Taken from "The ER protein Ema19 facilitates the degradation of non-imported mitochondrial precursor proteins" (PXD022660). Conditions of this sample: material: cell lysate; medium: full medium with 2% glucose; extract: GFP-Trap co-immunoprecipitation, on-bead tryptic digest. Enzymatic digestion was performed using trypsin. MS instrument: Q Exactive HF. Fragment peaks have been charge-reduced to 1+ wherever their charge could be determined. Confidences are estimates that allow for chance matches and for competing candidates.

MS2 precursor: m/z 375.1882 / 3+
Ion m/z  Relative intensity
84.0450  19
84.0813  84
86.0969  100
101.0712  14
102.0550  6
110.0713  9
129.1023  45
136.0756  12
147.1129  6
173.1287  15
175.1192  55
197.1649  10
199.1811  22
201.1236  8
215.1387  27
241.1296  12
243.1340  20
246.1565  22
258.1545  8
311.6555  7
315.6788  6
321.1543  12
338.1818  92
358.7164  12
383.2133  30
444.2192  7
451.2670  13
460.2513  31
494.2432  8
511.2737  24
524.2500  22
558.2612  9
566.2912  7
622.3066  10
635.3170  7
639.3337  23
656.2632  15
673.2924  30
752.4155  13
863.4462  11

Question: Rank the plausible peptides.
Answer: TREGNDLYR - secure, 99%

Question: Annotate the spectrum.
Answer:
84.0450  imm(E-H2O)
86.0969  imm(L/I)
102.0550  imm(E)
136.0756  imm(Y)
175.1192  y1
241.1296  b2-NH3
258.1545  b2
321.1543  y2-NH3
338.1818  y2
444.2192  b4
451.2670  y3
558.2612  b5
566.2912  y4
656.2632  b6-NH3
673.2924  b6

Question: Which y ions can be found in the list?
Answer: y1, y2, y3 and y4.

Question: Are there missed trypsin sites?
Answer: Yes, 1; the enzyme did not cut after R2.

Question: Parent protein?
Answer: ATP synthase subunit beta, mitochondrial (ATP2, P38482, Chlamydomonas reinhardtii), residues 217 to 225 (other genes whose proteins hold it: 1).